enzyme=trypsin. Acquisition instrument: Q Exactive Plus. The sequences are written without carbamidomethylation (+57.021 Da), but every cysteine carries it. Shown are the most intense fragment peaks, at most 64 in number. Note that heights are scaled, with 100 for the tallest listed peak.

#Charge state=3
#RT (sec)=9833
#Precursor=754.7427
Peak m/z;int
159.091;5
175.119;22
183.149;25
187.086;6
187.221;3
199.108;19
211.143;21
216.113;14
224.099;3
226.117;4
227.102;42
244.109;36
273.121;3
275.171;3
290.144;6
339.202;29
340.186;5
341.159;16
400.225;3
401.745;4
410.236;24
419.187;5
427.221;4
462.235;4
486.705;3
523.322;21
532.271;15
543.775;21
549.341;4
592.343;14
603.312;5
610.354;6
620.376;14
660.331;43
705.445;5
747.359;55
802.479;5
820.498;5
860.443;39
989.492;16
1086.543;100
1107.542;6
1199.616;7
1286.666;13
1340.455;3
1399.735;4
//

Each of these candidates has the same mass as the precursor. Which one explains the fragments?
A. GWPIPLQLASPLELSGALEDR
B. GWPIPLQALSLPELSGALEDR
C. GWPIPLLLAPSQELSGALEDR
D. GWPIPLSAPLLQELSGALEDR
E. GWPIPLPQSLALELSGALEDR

The answer is B.

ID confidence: confident
Assignments:
* 159.091 = immonium W
* 175.119 = y1
* 183.149 = internal PI-CO
* 199.108 = internal PE-CO
* 211.143 = internal PI
* 216.113 = a2
* 227.102 = internal PE
* 244.109 = b2
* 273.121 = y2-NH3
* 290.144 = y2
* 339.202 = internal PLQ
* 340.186 = internal LPE
* 341.159 = b3
* 410.236 = internal PLQA
* 419.187 = y3
* 427.221 = internal SLPE
* 523.322 = internal PLQAL
* 532.271 = y4
* 543.775 = y10++
* 549.341 = internal PIPLQ
* 603.312 = y5
* 610.354 = internal PLQALS
* 620.376 = internal PIPLQA
* 660.331 = y6
* 747.359 = y7
* 860.443 = y8
* 989.492 = y9
* 1086.543 = y10
* 1199.616 = y11
* 1286.666 = y12
* 1399.735 = y13